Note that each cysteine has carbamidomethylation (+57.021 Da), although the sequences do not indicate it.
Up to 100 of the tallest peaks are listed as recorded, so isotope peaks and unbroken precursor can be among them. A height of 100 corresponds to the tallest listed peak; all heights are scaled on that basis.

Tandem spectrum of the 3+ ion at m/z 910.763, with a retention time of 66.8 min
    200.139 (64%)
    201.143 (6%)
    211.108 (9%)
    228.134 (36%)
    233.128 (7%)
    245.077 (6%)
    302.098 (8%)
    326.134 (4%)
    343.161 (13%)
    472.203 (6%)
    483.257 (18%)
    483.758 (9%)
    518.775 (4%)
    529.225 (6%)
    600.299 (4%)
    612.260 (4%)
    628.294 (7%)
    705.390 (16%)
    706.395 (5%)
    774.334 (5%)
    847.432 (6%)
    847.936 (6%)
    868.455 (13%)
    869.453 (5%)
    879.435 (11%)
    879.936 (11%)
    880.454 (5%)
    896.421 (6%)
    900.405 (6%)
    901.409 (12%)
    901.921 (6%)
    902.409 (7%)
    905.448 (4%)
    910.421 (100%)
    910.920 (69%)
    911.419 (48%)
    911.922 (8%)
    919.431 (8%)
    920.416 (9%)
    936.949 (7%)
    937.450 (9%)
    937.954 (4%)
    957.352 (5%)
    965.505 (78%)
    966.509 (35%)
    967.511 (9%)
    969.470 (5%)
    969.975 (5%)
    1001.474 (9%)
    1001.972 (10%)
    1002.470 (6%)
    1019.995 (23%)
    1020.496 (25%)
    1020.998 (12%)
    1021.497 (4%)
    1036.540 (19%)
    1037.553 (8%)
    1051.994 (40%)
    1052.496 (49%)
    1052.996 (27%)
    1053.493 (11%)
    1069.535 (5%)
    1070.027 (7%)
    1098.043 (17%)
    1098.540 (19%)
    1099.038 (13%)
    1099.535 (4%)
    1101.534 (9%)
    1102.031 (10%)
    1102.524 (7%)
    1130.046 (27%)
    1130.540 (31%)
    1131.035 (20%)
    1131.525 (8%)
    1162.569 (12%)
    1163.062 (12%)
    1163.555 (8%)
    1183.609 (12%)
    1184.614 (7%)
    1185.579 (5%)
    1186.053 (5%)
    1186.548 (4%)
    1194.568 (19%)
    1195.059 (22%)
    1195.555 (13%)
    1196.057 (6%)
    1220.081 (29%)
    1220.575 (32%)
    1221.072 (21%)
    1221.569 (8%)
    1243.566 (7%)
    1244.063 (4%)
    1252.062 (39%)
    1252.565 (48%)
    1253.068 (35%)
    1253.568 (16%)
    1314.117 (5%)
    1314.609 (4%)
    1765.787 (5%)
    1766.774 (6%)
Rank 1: NLDEGVTEDAM[+15.9949]REAFAPYGTITSAR, 99%
Monoisotopic mass: 2729.2603 Da; Intensity explained: 75%; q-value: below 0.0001; Source protein: Polyadenylate-binding protein (PABP, D8LTD5); Position in protein: 346-370; Species: Ectocarpus siliculosus; Stretches of unproven order: N1-L2, A10-A14, G19-R25
Fragment matches: a_2 (200.139), a_2 iso1 (201.143), b_2-NH3 (211.108), b_2 (228.134), internal DE (245.077), internal DEG (302.098), b_3-NH3 (326.134), b_3 (343.161), b_4 (472.203), y_9++ (483.257), y_9++ iso1 (483.758), y_10++ (518.775), b_5 (529.225), a_6 (600.299), b_6 (628.294), y_7 (705.390), y_7 iso1 (706.395), b_14++ (774.334), y_16-CH4SO++ (847.432), y_16-CH4SO++ iso1 (847.936), y_8 (868.455), y_8 iso1 (869.453), y_16++ (879.435), y_16++ iso1 (879.936), y_17++ (936.949), y_17++ iso1 (937.450), y_17++ iso2 (937.954), y_9 (965.505), y_9 iso1 (966.509), y_9 iso2 (967.511), y_18-CH4SO++ (969.470), y_18-CH4SO++ iso1 (969.975), y_18++ (1001.474), y_18++ iso1 (1001.972), y_18++ iso2 (1002.470), y_19-CH4SO++ (1019.995), y_19-CH4SO++ iso1 (1020.496), y_19-CH4SO++ iso2 (1020.998), y_19-CH4SO++ iso3 (1021.497), y_10 (1036.540), y_19++ (1051.994), y_19++ iso1 (1052.496), y_19++ iso2 (1052.996), y_19++ iso3 (1053.493), y_20-CH4SO++ (1069.535), y_20-CH4SO++ iso1 (1070.027), y_21-CH4SO++ (1098.043), y_21-CH4SO++ iso1 (1098.540), y_21-CH4SO++ iso2 (1099.038), y_21-CH4SO++ iso3 (1099.535), y_20++ (1101.534), y_20++ iso1 (1102.031), y_20++ iso2 (1102.524), y_21++ (1130.046), y_21++ iso1 (1130.540), y_21++ iso2 (1131.035), y_22-CH4SO++ (1162.569), y_22-CH4SO++ iso1 (1163.062), y_22-CH4SO++ iso2 (1163.555), y_11 (1183.609), y_11 iso1 (1184.614), y_22-NH3++ (1186.053), y_22-NH3++ iso1 (1186.548), y_22++ (1194.568), y_23-CH4SO++ (1220.081), y_23-CH4SO++ iso1 (1220.575), y_23-CH4SO++ iso2 (1221.072), y_23-CH4SO++ iso3 (1221.569), y_23-NH3++ (1243.566), y_23-NH3++ iso1 (1244.063), y_23++ (1252.062), y_23++ iso1 (1252.565), y_23++ iso2 (1253.068), y_23++ iso3 (1253.568), b_16 (1765.787)

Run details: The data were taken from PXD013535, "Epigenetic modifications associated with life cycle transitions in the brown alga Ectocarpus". The sample analysed here came from Ectocarpus siliculosus. Sample conditions: strain: Ec32; material: histones from isolated nuclei; extract: acid-extracted histones, SDS-PAGE gel band, protease digest. Proteolysis: trypsin. Spectra from Q Exactive HF-X, fragmentation method HCD.